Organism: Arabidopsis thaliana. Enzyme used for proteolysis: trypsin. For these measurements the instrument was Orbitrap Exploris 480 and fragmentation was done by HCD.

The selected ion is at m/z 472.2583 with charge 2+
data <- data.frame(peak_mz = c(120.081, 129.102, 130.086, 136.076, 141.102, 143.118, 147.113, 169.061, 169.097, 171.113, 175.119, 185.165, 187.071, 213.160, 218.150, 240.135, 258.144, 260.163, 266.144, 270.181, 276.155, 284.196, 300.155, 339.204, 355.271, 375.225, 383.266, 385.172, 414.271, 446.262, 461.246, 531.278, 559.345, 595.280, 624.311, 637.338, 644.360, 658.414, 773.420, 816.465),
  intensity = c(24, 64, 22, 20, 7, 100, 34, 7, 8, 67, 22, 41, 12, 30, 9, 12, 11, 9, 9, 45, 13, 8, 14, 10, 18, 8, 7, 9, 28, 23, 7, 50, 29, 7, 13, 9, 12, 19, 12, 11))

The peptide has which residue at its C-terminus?
K = lysine.

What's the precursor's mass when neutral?
942.502 Da, obtained as 2 × (m/z − 1.00728).

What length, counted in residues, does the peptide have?
9 residues long.

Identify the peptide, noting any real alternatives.
GLELPSEAK
How sure: secure

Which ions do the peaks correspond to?
ion	m/z
y1	147.113
y2	218.150
y5	531.278
y5^2	266.144
y6	644.360
b2	171.113
b3	300.155
y1-18	129.102
y1-17	130.086
a2	143.118
int(PSEA)	385.172